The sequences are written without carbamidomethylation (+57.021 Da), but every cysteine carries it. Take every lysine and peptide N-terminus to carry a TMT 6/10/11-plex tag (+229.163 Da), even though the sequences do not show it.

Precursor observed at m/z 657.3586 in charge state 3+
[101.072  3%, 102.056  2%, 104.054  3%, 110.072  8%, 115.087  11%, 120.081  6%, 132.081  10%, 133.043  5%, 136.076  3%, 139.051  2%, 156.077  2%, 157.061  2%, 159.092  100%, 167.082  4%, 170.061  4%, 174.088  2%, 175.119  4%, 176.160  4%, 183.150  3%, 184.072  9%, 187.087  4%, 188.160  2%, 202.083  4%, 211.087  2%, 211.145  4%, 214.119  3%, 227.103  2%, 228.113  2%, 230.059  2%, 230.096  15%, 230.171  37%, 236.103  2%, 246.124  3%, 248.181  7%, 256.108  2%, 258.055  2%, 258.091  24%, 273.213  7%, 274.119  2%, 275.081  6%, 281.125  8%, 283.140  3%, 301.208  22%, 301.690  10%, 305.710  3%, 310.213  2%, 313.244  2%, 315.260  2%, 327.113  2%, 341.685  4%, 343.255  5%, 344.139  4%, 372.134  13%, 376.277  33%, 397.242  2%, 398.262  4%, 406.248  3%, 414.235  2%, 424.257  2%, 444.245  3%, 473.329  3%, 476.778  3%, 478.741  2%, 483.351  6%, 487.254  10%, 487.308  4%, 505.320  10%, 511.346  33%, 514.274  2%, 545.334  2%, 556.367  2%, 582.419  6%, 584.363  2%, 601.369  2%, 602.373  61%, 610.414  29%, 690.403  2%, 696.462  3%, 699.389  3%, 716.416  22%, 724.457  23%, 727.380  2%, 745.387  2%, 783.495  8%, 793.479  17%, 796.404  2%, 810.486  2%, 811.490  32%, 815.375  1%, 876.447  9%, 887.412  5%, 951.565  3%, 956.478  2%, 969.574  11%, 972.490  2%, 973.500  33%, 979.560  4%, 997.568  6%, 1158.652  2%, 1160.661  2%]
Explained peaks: 102.056: Imm-E, 133.043: Imm-C(cam), 159.092: Imm-W, 174.088: int NS-CO, 183.150: int PL-CO, 184.072: int NS-H2O, 202.083: int NS, 211.145: int PL, 214.119: int VN, 227.103: int PE, 230.096: int PC-CO, 230.171: tag ion, 246.124: int SW-CO, 256.108: int SW-H2O, 258.091: int PC, 273.213: a1, 274.119: int SW, 275.081: int CN, 301.208: b1, 301.690: y3^2+, 310.213: int PLV, 372.134: int PCN, 376.277: y1, 398.262: b2, 414.235: int LVNS, 424.257: int PLVN, 478.741: y6-NH3^2+, 483.351: a3, 487.254: y6^2+, 487.308: y2-H2O, 505.320: y2, 511.346: b3, 582.419: a4, 584.363: y3-H2O, 602.373: y3, 610.414: b4, 696.462: a5, 699.389: y4-NH3, 716.416: y4, 724.457: b5, 783.495: a6, 793.479: b6-H2O, 811.490: b6, 876.447: y5, 956.478: y6-NH3, 969.574: a7, 973.500: y6, 979.560: b7-H2O, 997.568: b7
First choice: APLVNSWPCNPEK
Chance of being right: 99%
Next best: none found
Elemental formula: C83[13C]8H142N20[15N]2O24S; Calculated mass: 1969.0497 Da; Mass error: +2.2 ppm; Cleavages seen: 12 of 12; From protein: phosphoenolpyruvate carboxykinase (GTP) (pck2, A0A669B557); Observed mass: 1969.054 Da

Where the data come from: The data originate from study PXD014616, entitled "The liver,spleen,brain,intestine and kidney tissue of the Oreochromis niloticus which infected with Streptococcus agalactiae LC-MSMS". Sample organism: Oreochromis niloticus niloticus. enzyme=trypsin. The instrument in this experiment was Q Exactive; ions were fragmented by HCD.